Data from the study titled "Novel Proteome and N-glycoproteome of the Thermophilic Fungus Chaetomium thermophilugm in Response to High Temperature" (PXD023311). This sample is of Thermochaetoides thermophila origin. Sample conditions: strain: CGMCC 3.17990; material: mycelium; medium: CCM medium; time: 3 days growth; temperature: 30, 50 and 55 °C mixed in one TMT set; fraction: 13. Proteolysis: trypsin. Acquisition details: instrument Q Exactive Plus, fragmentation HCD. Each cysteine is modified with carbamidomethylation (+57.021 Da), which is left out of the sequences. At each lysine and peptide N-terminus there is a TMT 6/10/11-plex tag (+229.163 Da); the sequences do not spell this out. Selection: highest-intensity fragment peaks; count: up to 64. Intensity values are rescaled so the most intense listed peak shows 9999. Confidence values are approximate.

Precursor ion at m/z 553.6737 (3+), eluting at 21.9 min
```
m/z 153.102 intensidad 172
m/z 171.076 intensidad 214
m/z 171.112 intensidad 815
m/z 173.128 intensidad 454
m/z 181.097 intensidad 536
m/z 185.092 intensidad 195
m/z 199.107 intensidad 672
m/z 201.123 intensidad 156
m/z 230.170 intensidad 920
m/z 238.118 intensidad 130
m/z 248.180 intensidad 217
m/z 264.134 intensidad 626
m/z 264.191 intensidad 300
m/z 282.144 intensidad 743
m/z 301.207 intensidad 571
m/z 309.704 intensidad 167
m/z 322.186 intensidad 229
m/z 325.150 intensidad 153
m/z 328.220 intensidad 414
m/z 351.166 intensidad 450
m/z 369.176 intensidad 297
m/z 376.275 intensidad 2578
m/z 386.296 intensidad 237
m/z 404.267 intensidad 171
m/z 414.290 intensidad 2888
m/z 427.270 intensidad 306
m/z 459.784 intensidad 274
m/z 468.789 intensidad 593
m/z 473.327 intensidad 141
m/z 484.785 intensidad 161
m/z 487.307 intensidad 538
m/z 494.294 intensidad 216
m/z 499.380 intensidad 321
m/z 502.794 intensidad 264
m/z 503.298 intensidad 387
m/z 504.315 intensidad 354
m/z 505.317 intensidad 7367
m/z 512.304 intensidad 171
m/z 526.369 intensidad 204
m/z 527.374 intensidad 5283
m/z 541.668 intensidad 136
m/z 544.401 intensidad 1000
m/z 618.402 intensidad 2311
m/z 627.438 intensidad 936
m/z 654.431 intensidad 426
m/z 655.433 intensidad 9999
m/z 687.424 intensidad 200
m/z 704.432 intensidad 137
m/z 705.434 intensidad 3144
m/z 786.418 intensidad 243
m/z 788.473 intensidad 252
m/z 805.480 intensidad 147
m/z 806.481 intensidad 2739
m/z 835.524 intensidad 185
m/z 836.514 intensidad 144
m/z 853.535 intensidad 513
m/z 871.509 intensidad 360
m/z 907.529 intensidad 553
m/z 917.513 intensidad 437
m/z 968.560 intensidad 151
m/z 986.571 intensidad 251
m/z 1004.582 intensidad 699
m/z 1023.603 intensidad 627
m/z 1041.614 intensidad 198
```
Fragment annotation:
* 376.28 = y1 +K
* 505.32 = y2 +E
* 618.40 = y3 +I
* 309.70 = y3^2
* 705.43 = y4 +S
* 806.48 = y5 +T
* 907.53 = y6 +T
* 1004.58 = y7 +P
* 502.79 = y7^2
* 301.21 = b1 +A
* 414.29 = b2 +L
* 527.37 = b3 +L
* 655.43 = b4 +Q
* 853.54 = b6 +PT
* 1041.61 = b8 +TS
* 487.31 = y2-18
* 687.42 = y4-18
* 788.47 = y5-18
* 986.57 = y7-18
* 835.52 = b6-18
* 836.51 = b6-17
* 1023.60 = b8-18
* 386.30 = a2
* 499.38 = a3
* 627.44 = a4
* 171.11 = int(PT-28)
* 173.13 = int(SI-28)
* 181.10 = int(PT-18)
* 199.11 = int(PT)
* 201.12 = int(SI)
* 230.17 = intact tag
Best hit: ALLQPTTSIEK
Est. probability: 99%
Could also be: nothing close
Mods: only the fixed ones; Chemical formula: C69[13C]8H133N15[15N]2O22; Mass error: -1.7 ppm; Share of listed intensity explained: 82%; Species: Chaetomium thermophilum; Order not fixed by the main ion series: none